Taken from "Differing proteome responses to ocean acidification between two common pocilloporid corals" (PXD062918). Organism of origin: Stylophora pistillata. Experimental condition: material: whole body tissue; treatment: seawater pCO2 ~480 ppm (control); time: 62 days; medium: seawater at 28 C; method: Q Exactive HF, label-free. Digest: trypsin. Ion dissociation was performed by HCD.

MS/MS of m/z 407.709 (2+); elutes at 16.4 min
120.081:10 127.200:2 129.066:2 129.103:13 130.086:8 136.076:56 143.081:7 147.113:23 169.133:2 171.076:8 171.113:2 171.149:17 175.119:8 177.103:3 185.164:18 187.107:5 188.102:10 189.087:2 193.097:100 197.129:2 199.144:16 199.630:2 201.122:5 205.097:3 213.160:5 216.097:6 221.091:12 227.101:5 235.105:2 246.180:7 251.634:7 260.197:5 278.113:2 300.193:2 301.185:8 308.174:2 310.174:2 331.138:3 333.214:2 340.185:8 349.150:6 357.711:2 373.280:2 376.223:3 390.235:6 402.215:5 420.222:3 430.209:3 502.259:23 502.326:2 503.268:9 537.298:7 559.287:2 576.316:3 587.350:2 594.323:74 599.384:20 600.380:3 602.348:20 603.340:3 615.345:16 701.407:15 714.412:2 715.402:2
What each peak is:
| m/z | ion |
|---|---|
| 147.113 | y1 |
| 246.180 | y2 |
| 333.214 | y3 |
| 390.235 | y4 |
| 537.298 | y5 |
| 594.323 | y6 |
| 221.091 | b2 |
| 278.113 | b3 |
| 129.103 | y1-H2O |
| 130.086 | y1-NH3 |
| 187.107 | y4-NH3++ |
| 576.316 | y6-H2O |
| 193.097 | a2 |
| 177.103 | internal-GF-CO |
| 205.097 | internal-GF |
| 349.150 | internal-GFGS |
| 120.081 | F immonium |
| 136.076 | Y immonium |
Hits:
#1 GYGFGSVK (confidence 90%)
Modified residues: none; Formula: C38H55N9O11; Explained intensity: 54%; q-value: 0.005; Source protein: Voltage-dependent anion-selective channel protein 2 (VDAC2, A0A2B4RHR9); Protein's organism: Stylophora pistillata; Residues the ladder does not order: G1-Y2